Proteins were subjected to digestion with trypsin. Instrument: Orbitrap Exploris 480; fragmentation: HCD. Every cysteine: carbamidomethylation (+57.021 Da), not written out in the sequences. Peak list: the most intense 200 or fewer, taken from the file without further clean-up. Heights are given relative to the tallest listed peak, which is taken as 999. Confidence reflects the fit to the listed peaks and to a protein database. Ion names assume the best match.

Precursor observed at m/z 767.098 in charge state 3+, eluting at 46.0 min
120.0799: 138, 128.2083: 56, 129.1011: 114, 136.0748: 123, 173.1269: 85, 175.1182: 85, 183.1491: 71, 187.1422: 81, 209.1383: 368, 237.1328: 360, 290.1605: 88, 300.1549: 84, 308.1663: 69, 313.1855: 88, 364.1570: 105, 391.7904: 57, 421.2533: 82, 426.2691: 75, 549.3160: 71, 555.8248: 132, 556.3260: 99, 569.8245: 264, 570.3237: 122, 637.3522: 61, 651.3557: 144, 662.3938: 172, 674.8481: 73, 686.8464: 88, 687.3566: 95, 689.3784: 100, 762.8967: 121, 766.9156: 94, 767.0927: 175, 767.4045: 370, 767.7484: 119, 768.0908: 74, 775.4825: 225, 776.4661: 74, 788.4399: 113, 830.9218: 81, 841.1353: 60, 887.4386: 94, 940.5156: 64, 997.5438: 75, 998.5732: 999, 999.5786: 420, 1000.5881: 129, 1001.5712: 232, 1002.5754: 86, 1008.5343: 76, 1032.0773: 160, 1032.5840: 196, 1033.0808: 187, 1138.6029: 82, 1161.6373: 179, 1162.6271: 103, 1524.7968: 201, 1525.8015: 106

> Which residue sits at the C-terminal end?
R = arginine.

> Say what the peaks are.
y1+: 175.1182
y6+: 689.3784
y7+: 788.4399
y9+: 998.5732
y10+: 1161.6373
y13+: 1524.7968
y13++: 762.8967
y18++: 1032.0773
b2+: 237.1328
b3+: 308.1663
b4+: 421.2533
b5+: 549.3160
b6+: 662.3938
b7+: 775.4825
b9+: 1001.5712
b10++: 569.8245
b11++: 651.3557
b3-H2O+: 290.1605
b18-H2O++: 997.5438
a2+: 209.1383
precursor+++: 767.0927
int. ALQ: 313.1855
int. PEH: 364.1570
int. ALQI: 426.2691
Y immonium: 136.0748
b10++ isotope: 570.3237
y9+ isotope: 999.5786
y9+ 2nd isotope: 1000.5881
b9+ isotope: 1002.5754
y18++ isotope: 1032.5840
y18++ 2nd isotope: 1033.0808
y13+ isotope: 1525.8015

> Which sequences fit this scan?
HVALQILPEHYPIVGACLLR
Assignment confidence: secure, 99%

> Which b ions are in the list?
b2, b3, b4, b5, b6, b7, b9, b10 and b11.

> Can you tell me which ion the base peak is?
The ion y9+ gives the peak at m/z 998.5732; it corresponds to the last 9 residues (PIVGACLLR), charge 1+.